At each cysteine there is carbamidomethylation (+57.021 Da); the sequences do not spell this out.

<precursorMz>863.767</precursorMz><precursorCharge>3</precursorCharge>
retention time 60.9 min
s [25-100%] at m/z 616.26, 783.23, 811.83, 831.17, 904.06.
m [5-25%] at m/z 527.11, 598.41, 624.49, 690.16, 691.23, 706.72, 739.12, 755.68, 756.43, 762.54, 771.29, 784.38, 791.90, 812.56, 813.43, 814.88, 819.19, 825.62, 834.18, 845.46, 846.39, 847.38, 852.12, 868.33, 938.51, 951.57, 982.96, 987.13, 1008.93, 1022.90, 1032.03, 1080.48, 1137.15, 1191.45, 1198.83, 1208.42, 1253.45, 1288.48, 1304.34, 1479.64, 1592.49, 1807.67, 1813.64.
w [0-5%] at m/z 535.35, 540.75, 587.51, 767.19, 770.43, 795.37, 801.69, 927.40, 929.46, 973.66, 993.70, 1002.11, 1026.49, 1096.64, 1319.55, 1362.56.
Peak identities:
m/z 616.26: y5
m/z 783.23: y6 +S(ph)
m/z 1080.48: y9 +LLA
m/z 540.75: y9 2+
m/z 1032.03: y18 2+
m/z 1096.64: y19 2+ +E
m/z 527.11: b5
m/z 927.40: b9
m/z 1026.49: b10 +V
m/z 1253.45: b12 +NI
m/z 691.23: b13 2+ +Q
m/z 755.68: b14 2+ +Q
m/z 811.83: b15 2+ +L
m/z 868.33: b16 2+ +L
m/z 904.06: b17 2+ +A
m/z 1191.45: y10-NH3
m/z 1319.55: y11-NH3
m/z 1022.90: y18-H2O 2+
m/z 795.37: b8-NH3
m/z 938.51: b18-H3PO4 2+
m/z 987.13: b19-H3PO4 2+
m/z 831.17: prec-H3PO4 3+
Best candidate: VLANEVGEDVNIQQLLAS(ph)PGTWR
Posterior probability: 99%
Mods: phosphorylation on S18
Backbone bonds with an ion: 11 of 22
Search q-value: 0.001
Source protein: Coiled-coil domain-containing protein 13 (Ccdc13, D3YV10)
Residues: 241-263
Precursor neutral mass: 2588.279 Da
Residues the ladder does not order: V1-N4, V6-D9, N11-I12, P19-R23

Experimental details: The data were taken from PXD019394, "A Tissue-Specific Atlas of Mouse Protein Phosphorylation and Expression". organism=Mus musculus. Recorded for this sample: run type: fraction series; material: testis; extract: phosphopeptides, SCX-IMAC enrichment; fraction: 3. The enzyme used for digestion was trypsin. Recorded with CID fragmentation (instrument: LTQ Orbitrap). Fragments were measured at unit resolution, so match them within 0.5 m/z.